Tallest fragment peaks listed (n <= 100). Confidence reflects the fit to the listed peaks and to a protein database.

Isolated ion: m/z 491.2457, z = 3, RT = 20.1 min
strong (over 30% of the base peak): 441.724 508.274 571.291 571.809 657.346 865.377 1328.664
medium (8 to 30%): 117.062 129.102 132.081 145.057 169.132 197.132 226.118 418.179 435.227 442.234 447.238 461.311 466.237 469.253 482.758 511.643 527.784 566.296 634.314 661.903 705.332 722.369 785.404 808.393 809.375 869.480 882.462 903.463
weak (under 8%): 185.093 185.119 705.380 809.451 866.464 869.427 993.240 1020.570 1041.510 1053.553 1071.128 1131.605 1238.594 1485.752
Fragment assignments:
m/z 129.10: y1-H2O
m/z 418.18: b4
m/z 435.23: y7^2
m/z 508.27: y4
m/z 527.78: y9^2
m/z 571.29: y10^2
m/z 705.33: y6-NH3
m/z 722.37: y6
m/z 865.38: b8
m/z 869.43: y7
Hits:
- SGWSGKFDVPYTK [99%]
Modified residues: none
Formula: C69H98N16O20
Theoretical neutral mass: 1470.7143 Da
Precursor mass error: +0.6 ppm
Share of listed intensity explained: 29%
Neutral mass: 1470.715 Da

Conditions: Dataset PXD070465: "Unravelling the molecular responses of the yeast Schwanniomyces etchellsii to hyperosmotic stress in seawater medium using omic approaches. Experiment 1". Sample details: organism: Schwanniomyces etchellsii; strain: CECT 11406; material: yeast cells. enzyme=trypsin. Mass spectrometer: TripleTOF 6600+.